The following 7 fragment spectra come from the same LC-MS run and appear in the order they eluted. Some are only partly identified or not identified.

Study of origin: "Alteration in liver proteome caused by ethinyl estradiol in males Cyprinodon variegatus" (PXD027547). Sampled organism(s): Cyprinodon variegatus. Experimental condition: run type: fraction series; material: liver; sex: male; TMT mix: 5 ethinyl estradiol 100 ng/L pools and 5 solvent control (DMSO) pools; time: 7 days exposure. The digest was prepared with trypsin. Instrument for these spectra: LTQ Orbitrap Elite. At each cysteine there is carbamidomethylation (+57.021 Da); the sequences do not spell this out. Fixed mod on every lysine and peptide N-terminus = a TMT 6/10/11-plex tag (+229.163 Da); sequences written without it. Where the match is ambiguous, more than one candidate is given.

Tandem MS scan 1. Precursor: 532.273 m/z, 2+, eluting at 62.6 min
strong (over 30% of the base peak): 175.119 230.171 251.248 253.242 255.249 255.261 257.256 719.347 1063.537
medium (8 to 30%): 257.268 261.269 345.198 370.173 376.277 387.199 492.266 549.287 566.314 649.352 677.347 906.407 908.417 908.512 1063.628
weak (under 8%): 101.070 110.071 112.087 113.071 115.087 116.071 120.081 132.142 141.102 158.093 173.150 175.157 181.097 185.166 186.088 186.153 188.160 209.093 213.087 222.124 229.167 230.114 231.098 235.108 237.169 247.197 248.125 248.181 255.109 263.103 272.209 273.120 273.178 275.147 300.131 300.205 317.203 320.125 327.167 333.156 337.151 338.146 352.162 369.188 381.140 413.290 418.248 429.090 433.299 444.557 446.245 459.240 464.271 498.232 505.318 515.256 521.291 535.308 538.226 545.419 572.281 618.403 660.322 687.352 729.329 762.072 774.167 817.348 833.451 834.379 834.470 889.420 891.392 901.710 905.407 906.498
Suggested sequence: DFGQPDR
Confidence in the match: moderate, 65%
Other candidates: none of these (very low, 35%)
Neutral mass: 1062.531 Da
Marked peaks:
- y1, 175.119
- y3, 387.199
- y4, 515.256
- y5, 572.281
- y6, 719.347
- b1, 345.198
- b2, 492.266
- b3, 549.287
- b4, 677.347
- b6, 889.420
- y1-NH3, 158.093
- y2-NH3, 273.120
- y3-H2O, 369.188
- y3-NH3, 370.173
- y4-NH3, 498.232
- b4-NH3, 660.322
- a1, 317.203
- a2, 464.271
- a3, 521.291
- a4, 649.352
- p, 1063.537
- internal FGQ, 333.156
- immonium Q, 101.070
- immonium R-NH3, 112.087
- immonium F, 120.081
- tag ion, 230.171

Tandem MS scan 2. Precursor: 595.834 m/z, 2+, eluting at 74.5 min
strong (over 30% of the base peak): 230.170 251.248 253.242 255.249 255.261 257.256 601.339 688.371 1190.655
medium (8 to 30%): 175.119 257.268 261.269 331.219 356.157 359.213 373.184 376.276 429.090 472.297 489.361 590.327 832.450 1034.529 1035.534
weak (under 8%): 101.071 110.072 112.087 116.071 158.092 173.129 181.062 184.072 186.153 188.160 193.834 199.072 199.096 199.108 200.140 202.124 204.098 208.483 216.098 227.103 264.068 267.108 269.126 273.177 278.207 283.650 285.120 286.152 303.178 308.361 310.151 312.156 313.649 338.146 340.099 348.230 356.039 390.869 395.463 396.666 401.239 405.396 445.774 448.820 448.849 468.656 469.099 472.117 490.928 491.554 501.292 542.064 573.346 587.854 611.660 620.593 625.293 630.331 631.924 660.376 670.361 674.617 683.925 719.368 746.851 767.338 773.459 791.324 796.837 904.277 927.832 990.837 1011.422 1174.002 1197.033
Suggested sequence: EIESLSQR
Confidence in the match: moderate, 80%
Other candidates: none of these (very low, 20%)
Neutral mass: 1189.653 Da
Marked peaks:
- y1, 175.119
- y2, 303.178
- y5, 590.327
- y6, 719.368
- y7, 832.450
- b1, 359.213
- b2, 472.297
- b3, 601.339
- b4, 688.371
- y1-NH3, 158.092
- y2-NH3, 286.152
- y3-NH3, 373.184
- b4-H2O, 670.361
- a1, 331.219
- a3, 573.346
- a4, 660.376
- p, 1190.655
- immonium Q, 101.071
- immonium R-NH3, 112.087
- tag ion, 230.170

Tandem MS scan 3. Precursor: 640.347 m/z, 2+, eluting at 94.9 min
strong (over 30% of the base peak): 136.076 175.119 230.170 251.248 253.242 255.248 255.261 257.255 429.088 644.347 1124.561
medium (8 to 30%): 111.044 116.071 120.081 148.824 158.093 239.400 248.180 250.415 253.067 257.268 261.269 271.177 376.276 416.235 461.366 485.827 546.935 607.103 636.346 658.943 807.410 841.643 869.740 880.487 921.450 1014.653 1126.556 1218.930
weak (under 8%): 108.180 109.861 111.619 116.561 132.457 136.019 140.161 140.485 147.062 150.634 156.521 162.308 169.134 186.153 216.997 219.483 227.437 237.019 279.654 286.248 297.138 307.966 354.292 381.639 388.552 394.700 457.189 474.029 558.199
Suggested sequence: GEIDYNALR
Confidence in the match: moderate, 70%
Other candidates: none of these (very low, 30%)
Neutral mass: 1278.679 Da
Marked peaks:
- y1, 175.119
- y5, 636.346
- b2, 416.235
- b4, 644.347
- b5, 807.410
- b6, 921.450
- y1-NH3, 158.093
- y2-NH3, 271.177
- immonium Y, 136.076
- tag ion, 230.170

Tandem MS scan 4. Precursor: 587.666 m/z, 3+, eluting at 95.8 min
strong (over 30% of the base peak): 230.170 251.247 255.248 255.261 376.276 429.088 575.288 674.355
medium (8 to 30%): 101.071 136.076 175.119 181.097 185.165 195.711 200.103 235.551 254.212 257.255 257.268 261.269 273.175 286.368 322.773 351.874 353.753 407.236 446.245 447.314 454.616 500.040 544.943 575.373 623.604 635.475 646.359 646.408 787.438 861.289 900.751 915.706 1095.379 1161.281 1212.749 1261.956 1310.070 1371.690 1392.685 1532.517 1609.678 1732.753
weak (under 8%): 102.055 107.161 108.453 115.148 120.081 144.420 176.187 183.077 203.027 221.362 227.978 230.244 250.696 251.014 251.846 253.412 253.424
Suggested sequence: SEEVLQAEAQAK
Confidence in the match: very high, 99%
Other candidates: -
Intensity explained: 34% | Taxon: Cyprinodon variegatus | Neutral mass: 1759.976 Da
Marked peaks:
- y1, 376.276
- y2, 447.314
- y3, 575.373
- y4, 646.408
- b2, 446.245
- b3, 575.288
- b4, 674.355
- b5, 787.438
- a4, 646.359
- immonium Q, 101.071
- immonium E, 102.055
- tag ion, 230.170

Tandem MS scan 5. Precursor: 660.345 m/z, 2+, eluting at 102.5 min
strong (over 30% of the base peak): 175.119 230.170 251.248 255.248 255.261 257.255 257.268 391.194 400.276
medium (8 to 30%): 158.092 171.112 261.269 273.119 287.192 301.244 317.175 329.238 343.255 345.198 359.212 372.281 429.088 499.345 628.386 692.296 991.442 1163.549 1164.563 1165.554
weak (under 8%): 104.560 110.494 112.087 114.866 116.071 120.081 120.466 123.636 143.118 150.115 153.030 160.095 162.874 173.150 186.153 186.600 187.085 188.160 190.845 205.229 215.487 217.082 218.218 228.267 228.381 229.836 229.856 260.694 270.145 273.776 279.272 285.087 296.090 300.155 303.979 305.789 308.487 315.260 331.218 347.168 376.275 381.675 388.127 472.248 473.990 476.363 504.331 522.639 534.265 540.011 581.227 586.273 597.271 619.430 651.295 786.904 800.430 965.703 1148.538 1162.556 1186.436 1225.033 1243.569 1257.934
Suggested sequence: VAVEWDTDR
Confidence in the match: low, 50%
Other candidates: none of these (low, 50%)
Neutral mass: 1318.675 Da
Marked peaks:
- y1, 175.119
- y3, 391.194
- y5, 692.296
- y8, 991.442
- b1, 329.238
- b2, 400.276
- b3, 499.345
- b4, 628.386
- y1-NH3, 158.092
- y2-NH3, 273.119
- a1, 301.244
- a2, 372.281
- internal AVE, 300.155
- immonium R-NH3, 112.087
- tag ion, 230.170

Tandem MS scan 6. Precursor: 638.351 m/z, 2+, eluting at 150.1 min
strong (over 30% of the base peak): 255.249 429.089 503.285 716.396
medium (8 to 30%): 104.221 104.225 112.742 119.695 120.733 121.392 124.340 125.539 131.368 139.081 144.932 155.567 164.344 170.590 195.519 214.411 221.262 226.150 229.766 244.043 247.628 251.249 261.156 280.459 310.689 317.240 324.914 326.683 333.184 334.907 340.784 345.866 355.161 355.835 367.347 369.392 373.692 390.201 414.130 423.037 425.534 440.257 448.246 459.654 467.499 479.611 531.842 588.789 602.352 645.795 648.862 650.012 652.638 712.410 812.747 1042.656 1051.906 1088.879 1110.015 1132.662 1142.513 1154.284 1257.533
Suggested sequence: none found
Neutral mass: 1274.687 Da

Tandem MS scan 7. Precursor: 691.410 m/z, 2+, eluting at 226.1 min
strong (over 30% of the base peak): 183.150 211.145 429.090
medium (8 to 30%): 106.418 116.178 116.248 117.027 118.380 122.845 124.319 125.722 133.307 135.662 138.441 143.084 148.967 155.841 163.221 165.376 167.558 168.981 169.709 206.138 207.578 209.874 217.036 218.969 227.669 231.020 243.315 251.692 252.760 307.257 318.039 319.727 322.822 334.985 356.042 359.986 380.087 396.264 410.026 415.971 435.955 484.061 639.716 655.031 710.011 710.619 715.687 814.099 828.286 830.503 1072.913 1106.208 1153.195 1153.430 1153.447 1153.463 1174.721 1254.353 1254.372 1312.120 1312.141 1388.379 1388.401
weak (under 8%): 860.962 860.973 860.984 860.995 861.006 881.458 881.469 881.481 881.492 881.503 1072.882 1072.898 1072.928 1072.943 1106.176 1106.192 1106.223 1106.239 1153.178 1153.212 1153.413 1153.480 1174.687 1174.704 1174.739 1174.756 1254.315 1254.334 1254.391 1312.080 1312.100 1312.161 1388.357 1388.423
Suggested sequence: unidentified
Neutral mass: 1380.805 Da